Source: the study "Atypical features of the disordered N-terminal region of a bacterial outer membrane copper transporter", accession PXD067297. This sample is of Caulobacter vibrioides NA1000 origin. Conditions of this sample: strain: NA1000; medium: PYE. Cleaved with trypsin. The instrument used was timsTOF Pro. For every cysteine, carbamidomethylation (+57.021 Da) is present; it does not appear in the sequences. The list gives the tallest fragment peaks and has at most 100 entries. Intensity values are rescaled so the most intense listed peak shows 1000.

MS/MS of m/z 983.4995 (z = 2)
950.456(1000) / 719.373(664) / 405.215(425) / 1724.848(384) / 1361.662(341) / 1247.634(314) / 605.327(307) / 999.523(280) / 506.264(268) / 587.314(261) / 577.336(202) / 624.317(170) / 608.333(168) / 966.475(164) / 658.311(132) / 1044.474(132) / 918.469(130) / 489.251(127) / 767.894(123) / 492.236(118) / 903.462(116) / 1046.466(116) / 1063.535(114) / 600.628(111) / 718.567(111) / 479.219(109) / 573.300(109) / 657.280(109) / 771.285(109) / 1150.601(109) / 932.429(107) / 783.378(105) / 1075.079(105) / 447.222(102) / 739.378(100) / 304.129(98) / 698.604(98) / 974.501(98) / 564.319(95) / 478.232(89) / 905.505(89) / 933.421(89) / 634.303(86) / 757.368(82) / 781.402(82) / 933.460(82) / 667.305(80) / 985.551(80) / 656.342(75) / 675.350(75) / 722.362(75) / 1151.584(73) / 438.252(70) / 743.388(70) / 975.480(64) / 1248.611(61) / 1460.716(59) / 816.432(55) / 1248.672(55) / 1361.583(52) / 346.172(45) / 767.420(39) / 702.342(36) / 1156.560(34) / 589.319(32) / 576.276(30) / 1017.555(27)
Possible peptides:
- LQYTVNPSIPASTFNADK: 99%
Monoisotopic mass: 1964.9844 Da; Mass error: +0.0 ppm; Matched intensity: 60%; Bonds covered: 9 of 17; Species: Caulobacter vibrioides; Observed mass: 1964.984 Da; Specificity: one end was not made by the enzyme; Stretches of unproven order: L1-Q2, P10-F14, N15-K18
Fragment assignments: 950.456: y9, 719.373: b6, 405.215: b3, 1724.848: y16, 1361.662: y13, 1247.634: y12, 605.327: b5, 999.523: b9-NH3, 506.264: b4, 587.314: b5-H2O, 577.336: a5, 624.317: y12++, 903.462: b8, 1063.535: y10, 932.429: y9-H2O, 447.222: y4, 974.501: p-H2O++, 478.232: internal-YTVN, 933.421: y9-NH3, 781.402: y15++, 722.362: y14-NH3++, 1460.716: y14, 816.432: b7, 702.342: b6-NH3, 576.276: y5-H2O